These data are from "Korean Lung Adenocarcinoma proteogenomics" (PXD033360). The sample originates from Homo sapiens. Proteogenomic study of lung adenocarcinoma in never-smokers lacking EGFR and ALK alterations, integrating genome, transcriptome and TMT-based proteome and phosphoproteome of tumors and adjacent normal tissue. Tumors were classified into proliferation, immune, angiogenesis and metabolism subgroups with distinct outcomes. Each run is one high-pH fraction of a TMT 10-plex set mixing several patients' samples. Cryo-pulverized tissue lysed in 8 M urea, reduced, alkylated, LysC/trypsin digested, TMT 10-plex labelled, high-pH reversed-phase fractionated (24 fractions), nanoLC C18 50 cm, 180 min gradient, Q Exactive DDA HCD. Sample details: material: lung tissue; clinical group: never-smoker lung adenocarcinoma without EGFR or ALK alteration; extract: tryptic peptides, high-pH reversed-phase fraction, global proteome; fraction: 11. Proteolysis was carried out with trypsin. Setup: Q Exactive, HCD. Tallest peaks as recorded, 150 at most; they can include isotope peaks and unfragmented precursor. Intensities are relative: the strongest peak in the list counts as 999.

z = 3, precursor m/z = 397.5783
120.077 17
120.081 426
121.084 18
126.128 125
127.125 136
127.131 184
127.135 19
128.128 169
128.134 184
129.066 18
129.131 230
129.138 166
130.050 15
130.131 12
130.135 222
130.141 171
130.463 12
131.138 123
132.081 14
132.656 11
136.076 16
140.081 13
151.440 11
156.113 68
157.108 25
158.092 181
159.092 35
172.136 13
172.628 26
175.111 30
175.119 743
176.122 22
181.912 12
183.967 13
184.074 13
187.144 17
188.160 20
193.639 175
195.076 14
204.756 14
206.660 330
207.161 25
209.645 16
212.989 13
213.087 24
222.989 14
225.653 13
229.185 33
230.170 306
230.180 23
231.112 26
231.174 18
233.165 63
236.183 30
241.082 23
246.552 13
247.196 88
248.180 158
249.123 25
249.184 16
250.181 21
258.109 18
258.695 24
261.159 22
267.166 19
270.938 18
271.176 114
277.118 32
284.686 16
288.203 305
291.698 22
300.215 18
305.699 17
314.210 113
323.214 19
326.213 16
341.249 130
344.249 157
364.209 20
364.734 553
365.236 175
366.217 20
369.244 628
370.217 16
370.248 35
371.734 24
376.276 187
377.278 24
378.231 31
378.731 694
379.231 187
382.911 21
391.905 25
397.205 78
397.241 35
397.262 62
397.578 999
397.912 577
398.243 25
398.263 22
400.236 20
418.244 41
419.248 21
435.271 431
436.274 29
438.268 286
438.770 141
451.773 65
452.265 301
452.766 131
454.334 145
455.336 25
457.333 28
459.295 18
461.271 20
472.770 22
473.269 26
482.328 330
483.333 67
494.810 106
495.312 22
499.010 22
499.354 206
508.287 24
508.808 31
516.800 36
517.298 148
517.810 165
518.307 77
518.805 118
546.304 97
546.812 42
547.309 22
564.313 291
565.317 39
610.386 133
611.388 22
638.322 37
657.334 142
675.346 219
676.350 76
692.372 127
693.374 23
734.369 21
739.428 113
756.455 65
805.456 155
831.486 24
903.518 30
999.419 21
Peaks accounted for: 175.119 -> y1 +R | 288.203 -> y2 +L | 435.271 -> y3 +F | 564.313 -> y4 +E | 692.372 -> y5 +Q | 805.456 -> y6 +L | 193.639 -> b1++ +[TMT6plex]-R | 499.354 -> b2 +L | 250.181 -> b2++ | 314.210 -> b3++ +Q | 756.455 -> b4 +E | 378.731 -> b4++ | 903.518 -> b5 +F | 452.265 -> b5++ | 508.808 -> b6++ +L | 157.108 -> y1-H2O | 158.092 -> y1-NH3 | 271.176 -> y2-NH3 | 418.244 -> y3-NH3 | 546.304 -> y4-H2O | 675.346 -> y5-NH3 | 482.328 -> b2-NH3 | 610.386 -> b3-NH3 | 305.699 -> b3-NH3++ | 739.428 -> b4-NH3 | 370.217 -> b4-NH3++ | 391.905 -> parent-NH3+++ | 397.578 -> parent+++ | 233.165 -> int FL-CO | 249.123 -> int EF-CO | 258.109 -> int QE | 261.159 -> int FL | 277.118 -> int EF | 120.081 -> immonium F | 230.170 -> whole tag | 126.128 -> reporter ion | 127.125 -> reporter ion | 127.131 -> reporter ion | 127.135 -> reporter ion | 128.128 -> reporter ion | 128.134 -> reporter ion | 129.131 -> reporter ion | 129.138 -> reporter ion | 130.131 -> reporter ion | 130.135 -> reporter ion | 130.141 -> reporter ion | 131.138 -> reporter ion | 121.084 -> immonium F M+1 | 176.122 -> y1 M+1 | 231.174 -> whole tag M+1 | 379.231 -> b4++ M+1 | 397.912 -> parent+++ M+1 | 398.243 -> parent+++ M+2 | 419.248 -> y3-NH3 M+1 | 436.274 -> y3 M+1 | 452.766 -> b5++ M+1 | 483.333 -> b2-NH3 M+1 | 547.309 -> y4-H2O M+1 | 565.317 -> y4 M+1 | 611.388 -> b3-NH3 M+1 | 676.350 -> y5-NH3 M+1 | 693.374 -> y5 M+1
Likeliest peptide: [TMT6plex]-RLQEFLR
ID confidence: 99%
PTMs: a TMT 6/10/11-plex tag on the N-terminus
Chemical formula: C51[13C]4H92N15[15N]O13
Calculated monoisotopic mass: 1189.7134 Da
Mass error: -0.3 ppm
Explained intensity: 65%
Backbone bonds with an ion: 6 of 6
From protein: Cell surface hyaluronidase CEMIP2 (CEMIP2, Q9UHN6)
Location: 296-302
Measured neutral mass: 1189.713 Da